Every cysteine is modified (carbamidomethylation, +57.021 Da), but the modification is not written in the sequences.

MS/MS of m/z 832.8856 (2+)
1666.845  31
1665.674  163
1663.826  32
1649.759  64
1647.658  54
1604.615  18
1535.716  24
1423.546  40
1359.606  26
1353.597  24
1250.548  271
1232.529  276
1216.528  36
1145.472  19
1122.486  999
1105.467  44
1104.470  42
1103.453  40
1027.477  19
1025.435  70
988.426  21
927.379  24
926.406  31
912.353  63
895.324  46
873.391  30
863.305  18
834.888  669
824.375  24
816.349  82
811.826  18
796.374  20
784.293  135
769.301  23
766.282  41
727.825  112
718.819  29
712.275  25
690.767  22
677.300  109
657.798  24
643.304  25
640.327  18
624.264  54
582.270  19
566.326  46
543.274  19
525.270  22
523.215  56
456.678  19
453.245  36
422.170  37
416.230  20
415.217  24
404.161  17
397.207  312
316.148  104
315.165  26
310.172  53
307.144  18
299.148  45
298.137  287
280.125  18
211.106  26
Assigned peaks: y2 307.144, y3 422.170, y4 523.215, y5 624.264, y6 784.293, y7 912.353, y7++ 456.678, y8 1025.435, y9 1122.486, y10 1250.548, y12++ 718.819, y13 1535.716, b3 316.148, b4 415.217, b5 543.274, b6 640.327, y3-H2O 404.161, y6-H2O 766.282, y7-NH3 895.324, y9-H2O 1104.470, y9-NH3 1105.467, y10-H2O 1232.529, b2-H2O 211.106, b3-H2O 298.137, b4-H2O 397.207, b5-H2O 525.270, prec-NH3++ 824.375, internal SVQ 315.165
Candidate: [+42.0106]-SVSVQPLQCTTDCK
Posterior probability: 99%
Calculated monoisotopic mass: 1663.7546 Da
Precursor neutral mass: 1663.757 Da

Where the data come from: Proteolytic enzyme: trypsin. Recorded on timsTOF Pro.